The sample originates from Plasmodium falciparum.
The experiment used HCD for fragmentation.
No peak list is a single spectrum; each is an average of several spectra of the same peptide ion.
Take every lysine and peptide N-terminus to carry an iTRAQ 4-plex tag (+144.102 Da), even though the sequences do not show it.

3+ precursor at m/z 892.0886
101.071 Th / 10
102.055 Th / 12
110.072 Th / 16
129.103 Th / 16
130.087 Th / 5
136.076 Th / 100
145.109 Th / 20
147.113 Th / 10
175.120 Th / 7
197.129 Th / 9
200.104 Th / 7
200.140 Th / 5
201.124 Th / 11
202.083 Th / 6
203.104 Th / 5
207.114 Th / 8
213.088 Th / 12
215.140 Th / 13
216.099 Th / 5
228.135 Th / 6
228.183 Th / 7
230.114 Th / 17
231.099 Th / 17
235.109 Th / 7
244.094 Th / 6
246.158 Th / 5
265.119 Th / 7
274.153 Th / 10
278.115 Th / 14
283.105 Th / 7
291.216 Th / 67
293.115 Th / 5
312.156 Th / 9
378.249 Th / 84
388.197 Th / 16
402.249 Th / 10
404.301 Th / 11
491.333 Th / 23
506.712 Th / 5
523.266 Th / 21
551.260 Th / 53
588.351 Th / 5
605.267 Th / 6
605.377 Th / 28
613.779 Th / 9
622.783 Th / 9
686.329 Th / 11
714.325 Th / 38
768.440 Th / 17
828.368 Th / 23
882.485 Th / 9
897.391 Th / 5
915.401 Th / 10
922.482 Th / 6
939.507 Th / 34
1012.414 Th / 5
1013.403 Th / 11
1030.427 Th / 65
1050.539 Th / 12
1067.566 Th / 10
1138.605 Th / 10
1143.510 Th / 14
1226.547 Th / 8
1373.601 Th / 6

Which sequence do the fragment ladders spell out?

Converting the precursor at m/z 892.0886 (3+) to neutral mass gives 2673.244 Da.

y series, read from the C-terminus, beginning at water plus a proton (19.018):
y1 291.216: +272.198 = K(+144.10)
y2 378.249: +87.033 = S
y3 491.333: +113.084 = L/I
y4 605.377: +114.044 = N
y5 768.440: +163.063 = Y
y6 882.485: +114.045 = N
y7 939.507: +57.022 = G
y8 1067.566: +128.059 = Q
y9 1138.605: +71.039 = A
From the final y ion to the full peptide (MH+): 1535.65 = an open gap

The b series goes from the N-terminus, and its starting value is a proton (1.007):
b1 274.153: +273.146 = E with the terminal +144.10
b2 388.197: +114.044 = N
b3 551.260: +163.063 = Y
b4 714.325: +163.065 = Y
b5 828.368: +114.043 = N
b6 915.401: +87.033 = S
b7 1030.427: +115.026 = D
b8 1143.510: +113.083 = L/I
b10 1373.601: +230.091 = a gap consistent with E + T, or M + V

Across the two ladders, b 1373.601 to the complement of y 1138.605: 163.05 = Y

Result: ENYYNSDL[230.091 Da]YAQGNYNLSK, incomplete where a mass is shown. Read L as L or I.

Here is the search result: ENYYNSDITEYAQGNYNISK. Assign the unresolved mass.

230.091 = TE (calculated 230.090)
Peptide mass: 2673.244 Da (calculated).

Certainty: 99%
Labelled peaks: 136.076 = Y immonium, 378.249 = y2, 291.216 = y1, 1030.427 = b7, 551.260 = b3, 714.325 = b4, 939.507 = y7, 605.377 = y4, 828.368 = b5, 491.333 = y3, 523.266 = a3, 145.109 = tag ion, 231.099 = internal TE, 768.440 = y5, 388.197 = b2, 278.115 = internal NY, 1143.510 = b8, 215.140 = internal IT, 213.088 = internal TE-H2O, 102.055 = E immonium, 1050.539 = y8-NH3, 686.329 = a4, 201.124 = internal IS, 1013.403 = b7-NH3, 915.401 = b6, 1067.566 = y8, 101.071 = Q immonium, 274.153 = b1, 1138.605 = y9, 197.129 = internal IT-H2O, 882.485 = y6, 1226.547 = b9-H2O, 207.114 = internal YA-CO, 235.109 = internal YA, 265.119 = internal EY-CO, 200.104 = internal AQ, 1373.601 = b10, 228.135 = internal NI, 922.482 = y7-NH3, 202.083 = internal NS, 203.104 = internal TE-CO, 1012.414 = b7-H2O, 246.158 = a1, 588.351 = y4-NH3, 293.115 = internal EY, 200.140 = internal NI-CO, 897.391 = b6-H2O